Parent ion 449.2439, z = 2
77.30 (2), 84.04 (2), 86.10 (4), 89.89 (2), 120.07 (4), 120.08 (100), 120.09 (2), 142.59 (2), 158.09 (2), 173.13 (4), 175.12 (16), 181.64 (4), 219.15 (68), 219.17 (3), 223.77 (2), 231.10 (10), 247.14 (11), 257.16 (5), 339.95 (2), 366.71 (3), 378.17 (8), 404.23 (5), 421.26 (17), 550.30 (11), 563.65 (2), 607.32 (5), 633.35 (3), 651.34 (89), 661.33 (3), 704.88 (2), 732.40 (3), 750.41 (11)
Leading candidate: FVTEFVR
P(correct): 0.99
Other possibilities: none
Modified residues: none
Chemical formula: C43H64N10O11
Theoretical neutral mass: 896.4756 Da
Precursor error: -2.6 ppm
Explained intensity: 89%
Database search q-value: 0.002
Measured neutral mass: 896.473 Da
Fragment matches:
- imm. E-H2O, 84.04
- imm. F, 120.08
- y1-NH3, 158.09
- y1, 175.12
- a2, 219.15
- internal-TE, 231.10
- b2, 247.14
- y2-NH3, 257.16
- y6-H2O^2, 366.71
- internal-TEF, 378.17
- y3-NH3, 404.23
- y3, 421.26
- y4, 550.30
- y5, 651.34
- y6-H2O, 732.40
- y6, 750.41

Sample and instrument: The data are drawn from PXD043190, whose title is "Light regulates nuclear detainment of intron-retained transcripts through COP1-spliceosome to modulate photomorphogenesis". Organism(s): Arabidopsis thaliana. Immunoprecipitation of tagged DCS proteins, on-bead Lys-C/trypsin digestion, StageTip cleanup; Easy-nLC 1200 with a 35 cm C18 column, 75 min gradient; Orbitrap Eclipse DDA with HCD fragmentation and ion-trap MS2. Sample conditions: genotype: DCS2 overexpression (YFP tag); treatment: immunoprecipitation bait DCS2 (YFP tag). The peptides result from digestion with trypsin. Fragmentation = HCD.